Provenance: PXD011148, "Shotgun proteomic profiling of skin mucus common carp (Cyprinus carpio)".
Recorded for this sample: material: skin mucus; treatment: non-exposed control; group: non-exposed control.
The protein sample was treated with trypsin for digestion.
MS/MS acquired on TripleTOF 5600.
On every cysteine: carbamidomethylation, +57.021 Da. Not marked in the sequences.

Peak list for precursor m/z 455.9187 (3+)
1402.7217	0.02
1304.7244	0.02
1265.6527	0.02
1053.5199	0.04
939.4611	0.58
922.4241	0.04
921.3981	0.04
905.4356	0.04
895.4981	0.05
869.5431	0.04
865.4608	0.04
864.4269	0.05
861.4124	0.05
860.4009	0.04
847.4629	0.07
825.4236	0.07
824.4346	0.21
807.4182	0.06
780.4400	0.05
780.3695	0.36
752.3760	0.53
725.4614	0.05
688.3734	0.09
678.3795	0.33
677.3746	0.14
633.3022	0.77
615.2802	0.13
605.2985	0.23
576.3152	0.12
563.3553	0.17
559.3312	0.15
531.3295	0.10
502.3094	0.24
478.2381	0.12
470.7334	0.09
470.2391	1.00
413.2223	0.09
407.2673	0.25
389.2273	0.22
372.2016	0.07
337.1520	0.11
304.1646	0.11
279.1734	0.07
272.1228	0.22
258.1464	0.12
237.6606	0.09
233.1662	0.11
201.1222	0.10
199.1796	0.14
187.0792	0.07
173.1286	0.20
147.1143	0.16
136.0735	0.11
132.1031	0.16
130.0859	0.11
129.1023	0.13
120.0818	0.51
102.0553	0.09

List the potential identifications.
KM(+15.99)LIGEDGVFIK
How sure: 99%

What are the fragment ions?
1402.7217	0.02 ?
1304.7244	0.02 ?
1265.6527	0.02 ?
1053.5199	0.04 ?
939.4611	0.58 ?
922.4241	0.04 ?
921.3981	0.04 ?
905.4356	0.04 ?
895.4981	0.05 b9-CH4SO
869.5431	0.04 ?
865.4608	0.04 ?
864.4269	0.05 ?
861.4124	0.05 ?
860.4009	0.04 ?
847.4629	0.07 ?
825.4236	0.07 ?
824.4346	0.21 ?
807.4182	0.06 y7
780.4400	0.05 ?
780.3695	0.36 ?
752.3760	0.53 ?
725.4614	0.05 ?
688.3734	0.09 b6
678.3795	0.33 y6
677.3746	0.14 ?
633.3022	0.77 ?
615.2802	0.13 ?
605.2985	0.23 ?
576.3152	0.12 ?
563.3553	0.17 y5
559.3312	0.15 b5
531.3295	0.10 ?
502.3094	0.24 b4
478.2381	0.12 ?
470.7334	0.09 ?
470.2391	1.00 ?
413.2223	0.09 y11+++
407.2673	0.25 y3
389.2273	0.22 b3
372.2016	0.07 b3-NH3
337.1520	0.11 ?
304.1646	0.11 int(GVF)
279.1734	0.07 ?
272.1228	0.22 ?
258.1464	0.12 ?
237.6606	0.09 ?
233.1662	0.11 ?
201.1222	0.10 ?
199.1796	0.14 ?
187.0792	0.07 ?
173.1286	0.20 ?
147.1143	0.16 y1
136.0735	0.11 ?
132.1031	0.16 ?
130.0859	0.11 y1-NH3
129.1023	0.13 y1-H2O
120.0818	0.51 F immonium
102.0553	0.09 E immonium